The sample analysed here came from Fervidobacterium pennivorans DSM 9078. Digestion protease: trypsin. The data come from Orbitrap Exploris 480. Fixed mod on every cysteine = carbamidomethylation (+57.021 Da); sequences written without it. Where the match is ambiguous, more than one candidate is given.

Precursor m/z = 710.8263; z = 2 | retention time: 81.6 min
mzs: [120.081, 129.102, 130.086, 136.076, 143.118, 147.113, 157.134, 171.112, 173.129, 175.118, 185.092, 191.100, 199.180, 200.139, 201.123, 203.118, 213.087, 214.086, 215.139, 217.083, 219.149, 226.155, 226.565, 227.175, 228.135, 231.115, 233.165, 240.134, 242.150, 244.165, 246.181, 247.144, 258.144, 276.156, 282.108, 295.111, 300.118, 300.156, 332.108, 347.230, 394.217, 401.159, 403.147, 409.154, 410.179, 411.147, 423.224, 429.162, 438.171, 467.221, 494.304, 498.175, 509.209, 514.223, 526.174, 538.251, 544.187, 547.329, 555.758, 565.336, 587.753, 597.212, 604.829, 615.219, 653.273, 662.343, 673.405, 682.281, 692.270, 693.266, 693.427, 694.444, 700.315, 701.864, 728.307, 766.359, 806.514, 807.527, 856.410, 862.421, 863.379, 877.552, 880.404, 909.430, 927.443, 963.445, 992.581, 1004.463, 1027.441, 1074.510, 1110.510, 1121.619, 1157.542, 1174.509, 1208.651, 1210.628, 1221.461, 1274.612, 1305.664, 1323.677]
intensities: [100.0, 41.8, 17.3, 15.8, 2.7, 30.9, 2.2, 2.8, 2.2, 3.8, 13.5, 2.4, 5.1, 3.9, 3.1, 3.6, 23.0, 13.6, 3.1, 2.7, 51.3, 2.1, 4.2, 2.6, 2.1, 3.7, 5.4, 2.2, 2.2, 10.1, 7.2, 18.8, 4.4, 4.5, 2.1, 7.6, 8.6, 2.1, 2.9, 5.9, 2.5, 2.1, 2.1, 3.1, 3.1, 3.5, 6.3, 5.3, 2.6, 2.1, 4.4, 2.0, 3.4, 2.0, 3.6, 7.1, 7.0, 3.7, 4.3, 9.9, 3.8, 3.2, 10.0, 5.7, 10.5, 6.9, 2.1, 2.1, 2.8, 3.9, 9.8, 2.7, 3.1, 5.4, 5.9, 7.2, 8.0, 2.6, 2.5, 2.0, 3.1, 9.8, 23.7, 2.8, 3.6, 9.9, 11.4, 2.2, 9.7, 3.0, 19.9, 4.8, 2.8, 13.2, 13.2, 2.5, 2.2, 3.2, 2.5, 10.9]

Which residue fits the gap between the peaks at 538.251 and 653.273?
The spacing of 115.022 matches aspartate (D), whose residue mass is 115.027.

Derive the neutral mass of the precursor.
1419.638 Da, found by subtracting 1.00728 from the m/z and multiplying the difference by 2.

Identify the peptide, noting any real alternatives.
1. FVFM(ox)NLDDFEK	confident

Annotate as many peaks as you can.
ion	m/z
imm. F	120.081
y1-H2O	129.102
y1-NH3	130.086
y1	147.113
int. NL-CO	200.139
a2	219.149
int. NL	228.135
b2	247.144
y2-H2O	258.144
y2	276.156
int. FM(ox)	295.111
b3	394.217
int. FM(ox)N	409.154
y3	423.224
y8^2+	514.223
y4	538.251
y9-CH4SO^2+	555.758
y9^2+	587.753
y5	653.273
y6	766.359
y7-NH3	863.379
y7	880.404
y8-CH4SO	963.445
y8	1027.441
y9-CH4SO	1110.510
y9	1174.509